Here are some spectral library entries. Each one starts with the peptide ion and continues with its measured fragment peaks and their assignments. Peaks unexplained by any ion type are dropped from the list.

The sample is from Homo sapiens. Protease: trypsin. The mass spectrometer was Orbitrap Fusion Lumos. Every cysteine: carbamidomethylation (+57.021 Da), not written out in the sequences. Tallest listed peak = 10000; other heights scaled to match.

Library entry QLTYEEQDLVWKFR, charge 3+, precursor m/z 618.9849
{136.076, 5757} [immonium Y];
{159.092, 1593} [immonium W];
{175.119, 2096} [y1];
{187.144, 1177} [internal-LT-CO];
{197.128, 4133} [internal-LT-H2O];
{214.155, 4841} [a2];
{215.139, 738} [internal-LT];
{224.139, 918} [b2-H2O];
{225.124, 1072} [b2-NH3];
{237.123, 4807} [internal-TY-CO];
{242.150, 1156} [b2];
{244.093, 893} [internal-QD];
{265.118, 2489} [internal-TY];
{293.113, 909} [internal-YE];
{318.685, 1304} [y4 2+];
{322.188, 3396} [y2];
{325.187, 955} [b3-H2O];
{326.171, 2156} [b3-NH3];
{355.125, 1097} [internal-EQD-H2O];
{368.219, 979} [y5 2+];
{373.136, 760} [internal-EQD];
{394.161, 886} [internal-TYE];
{424.760, 1074} [y6 2+];
{450.283, 5054} [y3];
{488.249, 909} [b4-H2O];
{546.304, 827} [y8 2+];
{601.819, 1692} [y9-H2O 2+];
{602.320, 2009} [y9-H2O 2+ M+1];
{610.826, 1765} [y9 2+];
{612.980, 1112} [p-H2O 3+];
{617.293, 1570} [b5-H2O];
{636.363, 10000} [y4];
{666.343, 1707} [y10-H2O 2+];
{666.842, 2081} [y10-H2O 2+ M+1];
{675.347, 3528} [y10 2+];
{675.849, 3560} [y10 2+ M+1];
{735.430, 4812} [y5];
{746.338, 1675} [b6-H2O];
{756.875, 1691} [y11 2+];
{757.380, 2620} [y11 2+ M+1];
{807.401, 2898} [y12 2+];
{848.516, 2319} [y6];
{963.543, 3081} [y7];
{989.423, 3557} [b8-H2O];
{1074.570, 885} [y8-NH3];
{1091.599, 1713} [y8];
{1102.506, 1284} [b9-H2O];
{1220.639, 858} [y9];
{1349.685, 1442} [y10]
P(correct): 0.99

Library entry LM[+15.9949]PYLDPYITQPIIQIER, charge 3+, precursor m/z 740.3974
{136.075, 2213} [immonium Y];
{175.119, 967} [y1];
{197.128, 601} [b2-CH4SO];
{261.125, 1521} [b2];
{374.208, 913} [internal-PYL];
{417.246, 491} [y3];
{434.766, 634} [y7 2+];
{489.234, 3450} [internal-PYLD];
{493.245, 430} [a4];
{521.243, 1119} [b4];
{545.305, 832} [y4];
{658.388, 1825} [y5];
{731.342, 688} [b6-H2O];
{749.353, 1998} [b6];
{771.472, 650} [y6];
{846.406, 472} [b7];
{868.525, 10000} [y7];
{945.473, 825} [b8-CH4SO];
{996.584, 984} [y8];
{1009.470, 1431} [b8];
{1097.631, 1818} [y9];
{1210.714, 610} [y10];
{1470.828, 880} [y12]
P(correct): 0.99

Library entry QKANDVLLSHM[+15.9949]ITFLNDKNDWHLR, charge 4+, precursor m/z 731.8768
{120.081, 683} [b2-H2O 2+];
{175.119, 1713} [y1];
{239.150, 2402} [b2-H2O];
{240.134, 2590} [b2-NH3];
{288.203, 709} [y2];
{301.115, 1240} [internal-AND];
{311.172, 829} [b3-NH3];
{425.215, 512} [b4-NH3];
{425.263, 974} [y3];
{484.758, 1555} [y7 2+];
{539.258, 548} [b5-H2O];
{540.242, 802} [b5-NH3];
{544.797, 515} [b10-H2O 2+];
{611.342, 3010} [y4];
{618.810, 1082} [b11-NH3 2+];
{652.658, 1239} [y15 3+];
{681.669, 1362} [y16 3+];
{719.364, 1362} [y17 3+];
{726.369, 1917} [y5];
{727.375, 3914} [p-H2O 4+];
{727.624, 8682} [p-NH3 4+];
{727.874, 10000} [p-NH3 4+ M+1];
{779.893, 1782} [y12 2+];
{828.422, 865} [y20 3+];
{836.438, 2539} [y13 2+];
{840.413, 4321} [y6];
{877.954, 1792} [y14-CH4SO 2+];
{890.116, 1530} [y22 3+];
{909.954, 1234} [y14 2+];
{946.485, 992} [y15-CH4SO 2+];
{951.527, 495} [b9-H2O];
{968.508, 735} [y7];
{970.490, 541} [b17-NH3 2+];
{978.483, 682} [y15 2+];
{990.002, 1214} [y16-CH4SO 2+];
{1021.999, 1499} [y16 2+];
{1046.542, 581} [y17-CH4SO 2+];
{1078.541, 691} [y17 2+];
{1083.534, 942} [y8];
{1197.579, 1335} [y9]
P(correct): 0.99

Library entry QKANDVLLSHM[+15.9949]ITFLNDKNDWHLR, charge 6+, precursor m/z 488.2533
{120.081, 6967} [b2-H2O 2+];
{159.092, 2279} [immonium W];
{175.119, 3969} [y1];
{199.181, 4523} [internal-LL-CO];
{213.135, 2222} [y3 2+];
{225.098, 4520} [internal-SH];
{227.176, 2631} [internal-LL];
{240.135, 2744} [b2-NH3];
{279.138, 1564} [b5 2+];
{288.203, 3412} [y2];
{297.661, 5952} [y4-NH3 2+];
{306.174, 7130} [y4 2+];
{311.172, 1718} [b3-NH3];
{425.215, 1766} [b4-NH3];
{425.263, 8211} [y3];
{484.757, 4083} [y7 2+];
{485.218, 2921} [internal-LSHM[+15.9949]];
{539.259, 3303} [b5-H2O];
{540.242, 9765} [b5-NH3];
{542.272, 3592} [y8 2+];
{557.269, 5183} [b5];
{590.779, 3429} [y9-NH3 2+];
{599.293, 10000} [y9 2+];
{611.343, 4640} [y4];
{639.311, 2840} [b6-NH3];
{647.322, 2665} [y10-NH3 2+];
{652.657, 3628} [y15 3+];
{655.836, 6094} [y10 2+];
{681.668, 4427} [y16 3+];
{719.363, 5016} [y17 3+];
{726.370, 4220} [y5];
{729.370, 7780} [y11 2+];
{779.893, 5387} [y12 2+];
{836.435, 1657} [y13 2+];
{840.413, 5393} [y6]
P(correct): 0.99